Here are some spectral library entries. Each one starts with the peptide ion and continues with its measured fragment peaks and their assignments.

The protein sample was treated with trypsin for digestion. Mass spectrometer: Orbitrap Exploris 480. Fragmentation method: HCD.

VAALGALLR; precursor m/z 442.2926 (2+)
[115.088,0.02] internal-AA-CO,[143.082,0.03] internal-AA,[143.119,0.42] a2,[143.133,0.02],[157.134,0.14] internal-AL-CO,
[171.114,0.57] b2,[175.120,0.11] y1,[177.466,0.02],[185.130,0.05] internal-AL,[197.131,0.05],
[242.151,0.37] b3,[256.169,0.02] internal-AAL,[271.179,0.03] y2-NH3,[288.206,0.02] y2,[313.191,0.02] internal-AALG,
[321.721,0.02] y6 2+,[327.242,0.04] a4,[355.236,0.02] b4,[401.289,0.05] y3,[472.327,0.10] y4,
[529.349,1.00] y5,[642.433,0.47] y6,[713.471,0.90] y7,[784.328,0.02],[784.509,0.35] y8,
[784.688,0.03]
Certainty: near certain

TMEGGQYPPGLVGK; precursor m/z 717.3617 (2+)
[129.103,0.11] y1-H2O,[136.077,0.13] imm(Y),[147.114,0.10] y1,[157.098,0.22] internal-VG,[204.135,0.16] y2,
[205.101,0.45] a2,[230.083,0.20],[233.096,0.25] b2,[243.110,0.08] internal-GGQ,[262.153,0.14],
[272.173,0.21],[303.206,0.08] y3,[311.108,0.07],[354.142,0.11],[362.143,0.07] b3,
[372.153,0.07] internal-EGGQ,[464.289,0.08] internal-PPGLV,[485.314,0.13],[489.105,0.13],[493.208,0.05],
[570.364,0.13] y6,[602.310,0.05],[616.358,0.05],[655.844,0.05],[656.327,0.12],
[667.418,1.00] y7,[705.863,0.09],[755.397,0.10],[799.266,0.07],[804.934,0.07],
[830.482,0.31] y8,[831.474,0.09],[869.455,0.05],[875.479,0.07],[919.980,0.09],
[1015.563,0.07] y10,[1072.578,0.23] y11,[1201.637,0.13] y12,[1224.609,0.05],[1310.641,0.05]
Certainty: near certain

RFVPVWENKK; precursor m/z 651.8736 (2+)
[129.103,1.00] y1-H2O,[130.087,0.10] y1-NH3,[147.113,0.19] y1,[159.093,0.12] imm(W),[175.120,0.09],
[216.136,0.10],[226.121,0.16],[243.147,0.10],[275.209,0.11] y2,[313.153,0.10],
[330.180,0.13],[371.240,0.08] y3-H2O,[372.242,0.12],[375.252,0.09] a3,[389.253,0.11] y3,
[403.249,0.22] b3,[425.255,0.10],[443.264,0.14],[468.263,0.09],[551.318,0.24],
[559.786,0.08],[587.826,0.12],[599.371,0.35] b5,[618.326,0.25],[634.354,0.20],
[634.847,0.10],[642.863,0.22] prec-H2O 2+,[643.355,0.58] prec-NH3 2+,[731.408,0.29],[737.364,0.08],
[757.458,0.09] a6,[785.448,0.30] b6,[860.452,0.76],[886.494,0.12] a7,[900.503,0.08] y7,
[914.494,0.38] b7,[973.538,0.68],[1000.542,0.08] a8,[1028.540,0.30] b8,[1156.630,0.20] b9
Certainty: near certain

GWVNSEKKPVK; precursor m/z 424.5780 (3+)
[102.056,0.14] imm(E),[120.082,0.18],[129.103,0.85] y1-H2O,[130.066,0.15],[130.088,0.19] y1-NH3,
[132.082,0.71],[147.114,0.29] y1,[170.094,0.22],[173.129,0.10],[175.121,0.31],
[187.088,0.36],[214.119,0.14] internal-VN,[216.114,0.96] a2,[220.096,0.10],[226.121,0.11],
[244.109,0.63] b2,[293.671,0.10],[301.153,0.11] internal-VNS,[322.672,0.10],[343.235,0.11] y3,
[408.254,0.17] y7 2+,[415.729,0.12],[456.274,0.13] y8-H2O 2+,[456.769,0.21] y8-NH3 2+,[458.241,0.19],
[465.277,0.56] y8 2+,[470.759,0.11],[471.333,0.10] y4,[505.807,0.31] y9-H2O 2+,[514.730,0.11],
[514.812,1.00] y9 2+,[586.336,0.12],[601.297,0.20],[602.301,0.27],[701.356,0.09],
[783.428,0.09],[815.503,0.25] y7,[873.367,0.10],[882.502,0.09],[929.539,0.11] y8
Certainty: near certain

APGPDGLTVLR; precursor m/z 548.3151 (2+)
[110.072,0.10],[120.081,0.39],[129.103,0.19],[141.103,0.28] a2,[143.119,0.26],
[155.082,0.12],[161.093,0.18],[169.098,0.18] b2,[175.120,0.28] y1,[189.088,0.11],
[217.135,0.60],[245.129,0.38],[316.167,0.15],[346.181,0.16],[427.206,0.15],
[435.758,0.29] y8 2+,[447.232,0.19],[455.234,0.72],[462.758,0.17],[464.271,0.10] y9 2+,
[488.326,0.15] y4,[512.795,0.93] y10 2+,[517.786,0.13],[526.275,0.22],[579.340,0.34],
[594.303,0.49],[639.362,0.16],[643.282,0.17],[658.428,0.36] y6,[665.340,1.00],
[680.386,0.22],[740.407,0.16],[756.369,0.22],[773.457,0.17] y7,[812.409,0.69],
[827.453,0.11],[870.508,0.25] y8,[909.465,0.55],[924.524,0.14],[927.531,0.77] y9
Certainty: near certain